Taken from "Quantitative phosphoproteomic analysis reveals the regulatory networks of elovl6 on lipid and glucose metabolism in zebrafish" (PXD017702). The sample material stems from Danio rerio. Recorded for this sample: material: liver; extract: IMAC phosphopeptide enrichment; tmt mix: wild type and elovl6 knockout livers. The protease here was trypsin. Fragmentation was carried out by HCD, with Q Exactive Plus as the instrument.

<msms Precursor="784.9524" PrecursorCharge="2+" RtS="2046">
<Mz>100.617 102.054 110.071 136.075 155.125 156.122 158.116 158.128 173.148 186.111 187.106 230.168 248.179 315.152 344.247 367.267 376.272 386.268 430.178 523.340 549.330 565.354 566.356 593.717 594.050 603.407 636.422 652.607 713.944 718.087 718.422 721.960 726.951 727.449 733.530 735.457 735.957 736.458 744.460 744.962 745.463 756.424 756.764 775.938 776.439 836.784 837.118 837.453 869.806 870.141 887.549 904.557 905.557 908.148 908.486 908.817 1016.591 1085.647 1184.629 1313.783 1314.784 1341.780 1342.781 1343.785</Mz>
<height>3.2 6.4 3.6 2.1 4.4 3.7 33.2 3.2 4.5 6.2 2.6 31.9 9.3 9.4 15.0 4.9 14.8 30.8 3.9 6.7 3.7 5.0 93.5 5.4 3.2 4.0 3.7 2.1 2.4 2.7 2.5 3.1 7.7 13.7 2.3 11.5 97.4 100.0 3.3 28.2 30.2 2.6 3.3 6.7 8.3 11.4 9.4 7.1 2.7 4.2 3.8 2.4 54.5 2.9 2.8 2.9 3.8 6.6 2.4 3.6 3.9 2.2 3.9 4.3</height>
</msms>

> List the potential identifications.
1) [TMT6plex]-RPT[Phospho]PATLFK[TMT6plex], probability 99%

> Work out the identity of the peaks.
- 376.272: y1 +K[TMT6plex]
- 523.340: y2 +F
- 636.422: y3 +L
- 905.557: y6 +PAT
- 386.268: b1 +[TMT6plex]-R
- 887.549: y6-H2O
- 1085.647: y8-H3PO4
- 566.356: b3-H3PO4
- 735.957: precursor-H3PO4++
- 775.938: precursor-H2O++
- 776.439: precursor-NH3++
- 230.168: tag ion
- 736.458: precursor-H3PO4++ iso1

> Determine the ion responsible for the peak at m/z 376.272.
The signal at m/z 376.272 is annotated y1: the last residue (K), charge 1+.